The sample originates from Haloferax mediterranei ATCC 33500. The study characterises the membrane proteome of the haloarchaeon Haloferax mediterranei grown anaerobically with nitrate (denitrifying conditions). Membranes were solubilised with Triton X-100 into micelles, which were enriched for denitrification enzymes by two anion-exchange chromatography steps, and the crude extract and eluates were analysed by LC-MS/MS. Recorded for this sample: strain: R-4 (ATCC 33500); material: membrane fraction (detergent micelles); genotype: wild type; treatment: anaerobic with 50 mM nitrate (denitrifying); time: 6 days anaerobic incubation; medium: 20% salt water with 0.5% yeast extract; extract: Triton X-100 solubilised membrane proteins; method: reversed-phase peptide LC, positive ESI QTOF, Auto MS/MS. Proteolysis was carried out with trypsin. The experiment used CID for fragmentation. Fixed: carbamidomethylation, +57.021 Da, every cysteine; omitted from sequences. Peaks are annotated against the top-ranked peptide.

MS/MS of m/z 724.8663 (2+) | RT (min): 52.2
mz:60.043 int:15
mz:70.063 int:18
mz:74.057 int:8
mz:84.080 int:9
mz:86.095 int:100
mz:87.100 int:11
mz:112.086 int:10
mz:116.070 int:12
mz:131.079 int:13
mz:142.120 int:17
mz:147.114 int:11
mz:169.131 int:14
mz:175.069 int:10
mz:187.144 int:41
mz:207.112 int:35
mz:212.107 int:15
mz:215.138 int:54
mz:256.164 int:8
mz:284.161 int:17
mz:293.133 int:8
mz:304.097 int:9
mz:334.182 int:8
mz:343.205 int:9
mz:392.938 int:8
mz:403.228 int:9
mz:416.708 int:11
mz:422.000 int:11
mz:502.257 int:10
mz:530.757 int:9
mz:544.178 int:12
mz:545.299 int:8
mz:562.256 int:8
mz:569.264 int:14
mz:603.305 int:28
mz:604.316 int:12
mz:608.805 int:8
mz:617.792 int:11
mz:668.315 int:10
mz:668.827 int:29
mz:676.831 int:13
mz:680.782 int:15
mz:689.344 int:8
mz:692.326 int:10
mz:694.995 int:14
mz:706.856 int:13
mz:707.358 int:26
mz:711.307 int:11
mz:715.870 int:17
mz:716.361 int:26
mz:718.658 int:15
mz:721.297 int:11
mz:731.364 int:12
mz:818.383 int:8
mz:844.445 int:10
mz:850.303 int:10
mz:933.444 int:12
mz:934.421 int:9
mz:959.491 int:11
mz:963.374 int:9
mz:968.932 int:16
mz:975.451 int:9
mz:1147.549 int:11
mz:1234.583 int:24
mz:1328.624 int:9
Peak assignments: 86.095: L/I immonium, 215.138: b2, 187.144: a2, 603.305: y5, 1234.583: y11, 284.161: b3-H2O, 60.043: S immonium, 731.364: y6, 87.100: L/I immonium M+1, 1147.549: y10, 617.792: y11++, 668.315: y12++, 112.086: R-NH3 immonium, 175.069: int SS, 844.445: y7, 530.757: y9++, 975.451: b9, 403.228: y3
Ranked matches:
1) ITSSTDLQEALDR, probability 0.99
Mods: none
Calculated monoisotopic mass: 1447.7155 Da
Error: +1.8 ppm
Backbone bonds with an ion: 9 of 12
Organism: Haloferax mediterranei
Observed mass: 1447.718 Da
Order not shown by the fragments: T5-D6, L11-R13